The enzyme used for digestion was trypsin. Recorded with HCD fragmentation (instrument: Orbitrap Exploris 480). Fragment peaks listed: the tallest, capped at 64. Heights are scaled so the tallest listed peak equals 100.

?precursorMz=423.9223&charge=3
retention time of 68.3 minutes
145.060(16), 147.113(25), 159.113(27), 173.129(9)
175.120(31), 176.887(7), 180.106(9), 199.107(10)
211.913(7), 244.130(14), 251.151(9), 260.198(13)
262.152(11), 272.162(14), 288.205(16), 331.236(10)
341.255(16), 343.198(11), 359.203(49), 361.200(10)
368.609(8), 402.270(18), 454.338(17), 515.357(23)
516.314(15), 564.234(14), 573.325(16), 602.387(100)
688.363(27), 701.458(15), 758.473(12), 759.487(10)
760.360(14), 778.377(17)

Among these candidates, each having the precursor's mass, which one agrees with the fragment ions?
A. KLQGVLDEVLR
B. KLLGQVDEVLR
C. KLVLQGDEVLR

Chosen: C (KLVLQGDEVLR). Number of matched b and y ions: 3 for A, 3 for B and 6 for C.

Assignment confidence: 99%
Fragment matches:
y1: 175.120
y2: 288.205
b3: 341.255
b4: 454.338
y4: 516.314
y6: 688.363
Probable co-eluting peptide: SGVSLAALK (2+), giving b2 145.060, y1 147.113, b3 244.130, y2 260.198, y3 331.236, y4 402.270, y5 515.357, y6 602.387, y7 701.458, y8 758.473